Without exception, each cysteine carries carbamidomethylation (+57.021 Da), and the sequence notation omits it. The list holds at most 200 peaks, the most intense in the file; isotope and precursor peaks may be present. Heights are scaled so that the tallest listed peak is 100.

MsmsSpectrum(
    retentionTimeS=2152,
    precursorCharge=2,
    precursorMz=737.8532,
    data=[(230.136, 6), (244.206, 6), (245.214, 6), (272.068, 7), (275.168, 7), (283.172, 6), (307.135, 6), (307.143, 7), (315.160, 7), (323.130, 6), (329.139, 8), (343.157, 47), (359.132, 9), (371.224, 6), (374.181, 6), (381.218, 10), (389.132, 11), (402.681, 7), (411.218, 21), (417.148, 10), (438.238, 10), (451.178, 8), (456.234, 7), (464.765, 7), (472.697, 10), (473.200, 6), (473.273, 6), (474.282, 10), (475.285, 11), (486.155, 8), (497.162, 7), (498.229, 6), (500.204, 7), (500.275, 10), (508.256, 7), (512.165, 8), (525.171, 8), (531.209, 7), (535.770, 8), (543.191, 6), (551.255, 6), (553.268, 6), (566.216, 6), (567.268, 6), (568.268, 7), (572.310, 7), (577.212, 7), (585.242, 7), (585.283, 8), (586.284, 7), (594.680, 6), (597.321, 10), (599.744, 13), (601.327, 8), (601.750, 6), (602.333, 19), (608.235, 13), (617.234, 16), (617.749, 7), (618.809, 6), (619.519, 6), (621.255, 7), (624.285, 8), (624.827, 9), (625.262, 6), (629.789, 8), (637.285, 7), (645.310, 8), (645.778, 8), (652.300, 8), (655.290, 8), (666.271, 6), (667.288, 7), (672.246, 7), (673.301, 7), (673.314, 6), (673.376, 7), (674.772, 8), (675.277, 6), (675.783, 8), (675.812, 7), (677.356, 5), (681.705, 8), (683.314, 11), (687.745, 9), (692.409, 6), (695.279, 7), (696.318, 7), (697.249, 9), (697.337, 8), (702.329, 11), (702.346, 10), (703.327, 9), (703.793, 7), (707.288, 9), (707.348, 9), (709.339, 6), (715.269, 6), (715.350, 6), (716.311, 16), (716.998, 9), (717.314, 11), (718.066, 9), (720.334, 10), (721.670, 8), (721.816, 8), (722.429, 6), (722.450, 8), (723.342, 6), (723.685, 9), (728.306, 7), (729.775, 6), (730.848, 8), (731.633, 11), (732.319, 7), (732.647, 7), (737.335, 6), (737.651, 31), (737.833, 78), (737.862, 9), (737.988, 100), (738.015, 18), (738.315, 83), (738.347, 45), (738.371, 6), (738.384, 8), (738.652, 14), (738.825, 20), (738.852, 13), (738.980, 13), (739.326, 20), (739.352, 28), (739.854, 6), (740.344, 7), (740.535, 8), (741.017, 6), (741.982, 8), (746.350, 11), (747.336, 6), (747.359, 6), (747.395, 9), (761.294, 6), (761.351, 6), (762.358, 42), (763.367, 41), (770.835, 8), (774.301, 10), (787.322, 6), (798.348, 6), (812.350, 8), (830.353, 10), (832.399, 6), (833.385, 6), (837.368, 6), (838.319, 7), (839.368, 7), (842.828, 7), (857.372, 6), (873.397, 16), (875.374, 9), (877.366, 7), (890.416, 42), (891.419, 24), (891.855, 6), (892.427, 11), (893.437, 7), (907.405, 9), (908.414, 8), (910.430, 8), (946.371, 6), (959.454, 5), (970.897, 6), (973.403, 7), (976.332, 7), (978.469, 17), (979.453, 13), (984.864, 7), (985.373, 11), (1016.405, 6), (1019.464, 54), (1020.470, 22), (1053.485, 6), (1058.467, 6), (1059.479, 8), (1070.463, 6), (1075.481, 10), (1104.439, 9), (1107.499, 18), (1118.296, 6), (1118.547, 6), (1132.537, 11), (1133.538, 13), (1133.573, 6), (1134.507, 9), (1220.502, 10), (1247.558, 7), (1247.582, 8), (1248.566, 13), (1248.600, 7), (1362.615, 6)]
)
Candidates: {"INDLEQCQWIR": 0.99}
Mods: only the fixed ones
Monoisotopic mass: 1473.7034 Da
Matched intensity: 20%
Bond coverage: 7 of 10
Neutral mass: 1473.692 Da
Termini: one end was not made by the enzyme
What each peak is:
315.160,a3
343.157,b3
417.148,int(QCQ)
438.238,b4-H2O
456.234,b4
474.282,y3
567.268,b5-H2O
585.283,b5
602.333,y4
624.285,y9++
696.318,b6-NH3
762.358,y5
763.367,y5 13C
873.397,y6-NH3
890.416,y6
891.419,y6 13C
892.427,y6 13C2
893.437,y6 13C3
1019.464,y7
1020.470,y7 13C
1132.537,y8
1133.538,y8 13C
1247.582,y9

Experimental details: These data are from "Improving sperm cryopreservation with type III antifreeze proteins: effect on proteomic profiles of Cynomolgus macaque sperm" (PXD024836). The sample: organism: Macaca fascicularis; material: sperm. The proteins underwent trypsin digestion. Acquisition instrument: timsTOF Pro.